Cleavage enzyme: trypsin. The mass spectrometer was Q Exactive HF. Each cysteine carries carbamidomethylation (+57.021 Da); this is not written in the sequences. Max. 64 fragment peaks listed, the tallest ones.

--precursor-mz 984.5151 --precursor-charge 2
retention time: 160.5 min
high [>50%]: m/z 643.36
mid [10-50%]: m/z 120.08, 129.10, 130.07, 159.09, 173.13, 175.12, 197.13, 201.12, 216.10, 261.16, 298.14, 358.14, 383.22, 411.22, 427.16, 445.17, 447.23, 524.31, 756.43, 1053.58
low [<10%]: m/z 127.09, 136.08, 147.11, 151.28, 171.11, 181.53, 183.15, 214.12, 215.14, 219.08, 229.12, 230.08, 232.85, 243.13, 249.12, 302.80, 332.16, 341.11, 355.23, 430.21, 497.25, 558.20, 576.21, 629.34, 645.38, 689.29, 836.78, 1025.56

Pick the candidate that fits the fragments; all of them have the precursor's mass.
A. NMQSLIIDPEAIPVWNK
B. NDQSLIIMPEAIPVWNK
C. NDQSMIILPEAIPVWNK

Answer: C
Ion types: b and y; matched: 6 for A, 9 for B and 11 for C.

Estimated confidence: 99%
Interpreted peaks:
- y1-H2O, 129.10
- y1, 147.11
- imm(W), 159.09
- PV internal, 197.13
- QS internal, 216.10
- SM internal, 219.08
- b2, 230.08
- y2, 261.16
- PEA internal, 298.14
- SMI internal, 332.16
- b3-NH3, 341.11
- b3, 358.14
- LPEA internal, 411.22
- b4-H2O, 427.16
- y3-NH3, 430.21
- b4, 445.17
- y3, 447.23
- PVWN internal, 497.25
- b5-H2O, 558.20
- b5, 576.21
- y5, 643.36
- b6, 689.29
- y6, 756.43
- y9, 1053.58